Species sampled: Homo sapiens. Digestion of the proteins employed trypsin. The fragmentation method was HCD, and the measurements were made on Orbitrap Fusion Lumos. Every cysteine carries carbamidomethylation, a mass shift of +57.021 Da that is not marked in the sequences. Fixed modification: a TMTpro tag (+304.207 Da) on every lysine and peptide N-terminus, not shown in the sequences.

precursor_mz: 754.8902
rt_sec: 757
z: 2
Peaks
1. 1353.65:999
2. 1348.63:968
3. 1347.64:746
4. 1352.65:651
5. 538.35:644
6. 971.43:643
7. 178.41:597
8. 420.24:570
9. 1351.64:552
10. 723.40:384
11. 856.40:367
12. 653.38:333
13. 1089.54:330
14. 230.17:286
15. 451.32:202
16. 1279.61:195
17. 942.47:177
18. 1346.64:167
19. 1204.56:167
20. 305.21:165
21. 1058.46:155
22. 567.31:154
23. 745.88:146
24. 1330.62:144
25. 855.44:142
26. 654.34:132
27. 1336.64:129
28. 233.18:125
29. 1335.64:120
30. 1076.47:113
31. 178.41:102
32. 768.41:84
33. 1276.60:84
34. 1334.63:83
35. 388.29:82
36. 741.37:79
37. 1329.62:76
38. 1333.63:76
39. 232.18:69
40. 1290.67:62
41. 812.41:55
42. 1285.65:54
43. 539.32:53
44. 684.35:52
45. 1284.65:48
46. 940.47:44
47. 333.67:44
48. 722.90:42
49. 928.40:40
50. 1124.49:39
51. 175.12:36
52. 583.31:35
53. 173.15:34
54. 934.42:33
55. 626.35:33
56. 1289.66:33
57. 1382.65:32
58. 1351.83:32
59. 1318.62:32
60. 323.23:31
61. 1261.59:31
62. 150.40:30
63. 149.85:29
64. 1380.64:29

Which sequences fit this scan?
1. DFSSDDSK (confident)

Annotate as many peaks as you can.
451.32 y1+, 538.35 y2+, 653.38 y3+, 768.41 y4+, 855.44 y5+, 942.47 y6+, 1089.54 y7+, 420.24 b1+, 567.31 b2+, 654.34 b3+, 741.37 b4+, 856.40 b5+, 971.43 b6+, 1058.46 b7+, 539.32 a2+, 626.35 a3+, 745.88 p-H2O++, 305.21 whole tag

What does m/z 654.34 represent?
Peak at m/z 654.34, assigned b3+: the first 3 residues (DFS), charge 1+.

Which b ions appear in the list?
b1, b2, b3, b4, b5, b6 and b7.

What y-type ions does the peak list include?
y1, y2, y3, y4, y5, y6 and y7.